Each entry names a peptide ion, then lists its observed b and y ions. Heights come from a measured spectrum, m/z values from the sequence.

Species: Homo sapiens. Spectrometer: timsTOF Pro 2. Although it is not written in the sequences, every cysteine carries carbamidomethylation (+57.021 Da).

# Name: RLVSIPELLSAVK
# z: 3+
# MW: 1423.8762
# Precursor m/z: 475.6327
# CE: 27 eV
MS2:
456.2929;100 [b4]
759.4611;99 [y7]
428.7606;80 [y8^2]
630.4185;75 [y6]
369.2609;73 [b3]
517.3344;72 [y5]
856.5139;64 [y8]
795.4723;13 [b7]
//

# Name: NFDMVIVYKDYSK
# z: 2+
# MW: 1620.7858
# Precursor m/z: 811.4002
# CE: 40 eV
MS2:
803.3934;100 [y6]
1015.5459;88 [y8]
262.1186;75 [b2]
902.4618;60 [y7]
377.1456;59 [b3]
508.1860;47 [b4]
234.1448;44 [y2]
607.2545;43 [b5]
720.3385;40 [b6]
819.4069;37 [b7]
1114.6143;37 [y9]
397.2082;35 [y3]
512.2351;32 [y4]
1225.5922;20 [b10]
1360.6818;19 [y11]
1388.6555;10 [b11]
640.3301;9 [y5]
1245.6548;8 [y10]
//

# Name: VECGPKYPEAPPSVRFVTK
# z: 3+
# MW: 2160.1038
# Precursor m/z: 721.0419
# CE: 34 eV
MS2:
515.8058;100 [y9^2]
1131.5139;47 [b10]
551.3244;36 [y10^2]
933.5516;33 [y8]
886.9883;25 [y16^2]
858.4776;25 [y15^2]
566.2606;25 [b10^2]
466.2207;23 [b8^2]
671.3181;22 [b6]
664.3721;22 [y12^2]
614.7870;21 [b11^2]
663.3134;19 [b12^2]
467.2794;17 [y8^2]
1060.4768;17 [b9]
248.1605;17 [y2]
967.0037;16 [y17^2]
417.6944;15 [b7^2]
834.3815;15 [b7]
530.7421;14 [b9^2]
1030.6044;14 [y9]
1031.5249;14 [y18^2]
1230.6841;14 [y11]
650.3984;13 [y5]
229.1183;13 [b2]
446.1704;13 [b4]
389.1489;12 [b3]
706.8294;12 [b13^2]
749.4669;11 [y6]
1008.0064;11 [b18^2]
834.4141;11 [b15^2]
957.4825;11 [b17^2]
745.9037;10 [y13^2]
836.4988;9 [y7]
931.4342;8 [b8]
1327.7368;8 [y12]
494.2973;8 [y4]
1228.5667;8 [b11]
543.2231;7 [b5]
1412.6515;7 [b13]
1101.6415;4 [y10]
//

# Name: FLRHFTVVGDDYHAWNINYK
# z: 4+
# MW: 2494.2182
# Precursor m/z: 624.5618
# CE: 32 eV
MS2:
604.7960;100 [y9^2]
451.2558;94 [b7^2]
748.3337;84 [y12^2]
651.3461;83 [y5]
401.7216;80 [b6^2]
701.3882;80 [b5]
797.8679;76 [y13^2]
351.1977;75 [b5^2]
529.3007;75 [b9^2]
644.3276;70 [b11^2]
897.9259;69 [y15^2]
500.7900;67 [b8^2]
554.3198;67 [b4]
802.4359;67 [b6]
922.9470;66 [b15^2]
837.4254;63 [y6]
719.8229;62 [y11^2]
424.2191;54 [y3]
847.4021;54 [y14^2]
1036.5105;54 [b17^2]
1093.5320;53 [b18^2]
310.1761;51 [y2]
417.2609;50 [b3]
901.5043;49 [b7]
523.2643;44 [y8^2]
1495.6600;41 [y12]
908.4625;40 [y7]
1045.5214;30 [y8]
1287.6481;13 [b11]
//